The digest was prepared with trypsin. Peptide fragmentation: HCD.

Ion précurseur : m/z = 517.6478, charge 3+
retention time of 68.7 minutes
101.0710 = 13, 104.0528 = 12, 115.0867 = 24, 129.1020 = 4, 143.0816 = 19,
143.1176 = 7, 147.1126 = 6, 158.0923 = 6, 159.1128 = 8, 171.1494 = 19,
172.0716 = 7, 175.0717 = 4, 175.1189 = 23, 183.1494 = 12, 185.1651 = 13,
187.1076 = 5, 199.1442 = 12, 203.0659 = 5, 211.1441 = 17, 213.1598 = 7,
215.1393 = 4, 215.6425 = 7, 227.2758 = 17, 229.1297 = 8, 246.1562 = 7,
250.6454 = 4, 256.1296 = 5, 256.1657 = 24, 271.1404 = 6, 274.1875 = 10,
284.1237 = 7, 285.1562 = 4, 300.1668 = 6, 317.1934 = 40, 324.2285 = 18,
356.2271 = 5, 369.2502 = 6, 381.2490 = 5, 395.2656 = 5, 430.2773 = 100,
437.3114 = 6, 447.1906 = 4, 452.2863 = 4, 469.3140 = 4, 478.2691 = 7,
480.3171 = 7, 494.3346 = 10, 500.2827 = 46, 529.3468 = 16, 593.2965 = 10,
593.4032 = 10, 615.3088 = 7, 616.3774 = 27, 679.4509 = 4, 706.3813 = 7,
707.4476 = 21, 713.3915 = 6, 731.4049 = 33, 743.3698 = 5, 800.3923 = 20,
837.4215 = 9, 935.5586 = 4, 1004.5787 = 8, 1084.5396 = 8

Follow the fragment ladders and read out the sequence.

The precursor has m/z 517.6478 and charge 3+, which gives a neutral mass of 1549.922 Da.

The y series goes from the C-terminus, and its starting value is water plus a proton (19.018):
y1 175.1189: +156.1011 = R
y2 246.1562: +71.0373 = A
y3 317.1934: +71.0372 = A
y4 430.2773: +113.0839 = L/I
y5 529.3468: +99.0695 = V
y6 616.3774: +87.0306 = S
y7 731.4049: +115.0275 = D
Remaining mass between the last y ion and MH+: 819.52 = a gap of unknown composition

Beginning at a proton (1.007), read the b ions from the N-terminus:
b2 211.1441: +210.1368 = a gap (could be L/I + P, in either order)
b3 324.2285: +113.0844 = L/I
b4 437.3114: +113.0829 = L/I
b5 494.3346: +57.0232 = G
b6 593.4032: +99.0686 = V
b? 707.4476: +114.0444 = a gap consistent with N, or G + G
b? 935.5586: +228.1110 = a gap (could be D + L/I, or E + V, or M + P, in either order)

Joining the ladders at b 707.4476 and y 731.4049: 113.08 = L/I

From these steps alone: <gap 210.1368>LLGV<gap 114.0444>LDSVLAAR. Leu and Ile weigh the same, so both are written L.

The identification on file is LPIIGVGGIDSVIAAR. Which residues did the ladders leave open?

210.1368 Da is LP, whose residues add up to 210.137.
114.0444 Da is GG, whose residues add up to 114.043.
Calculated mass 1549.919 Da; observed 1549.922 Da.

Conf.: 99%
Peak identities: int(AA-CO) (115.0867), int(AA) (143.0816), y1-NH3 (158.0923), int(SV-CO) (159.1128), int(DS-CO) (175.0717), y1 (175.1189), a2 (183.1494), int(VI-CO) (185.1651), int(SV) (187.1076), int(DS) (203.0659), b2 (211.1441), int(VI) (213.1598), y4²⁺ (215.6425), y2-NH3 (229.1297), y2 (246.1562), int(IAA) (256.1657), int(GVGG) (271.1404), y3-NH3 (300.1668), y3 (317.1934), b3 (324.2285), int(PIIG) (381.2490), y4 (430.2773), b4 (437.3114), int(PIIGV) (480.3171), b5 (494.3346), y5 (529.3468), b6 (593.4032), y6 (616.3774), a8 (679.4509), b8 (707.4476), y7-H2O (713.3915), y7 (731.4049), b10 (935.5586), b11-H2O (1004.5787)
Apparently also in the isolation window: VVITATQMLDSMIK (3+, m/z 517.28): y1 (147.1126), b2 (199.1442), y4 (478.2691), y5 (593.2965), y6 (706.3813), y7 (837.4215)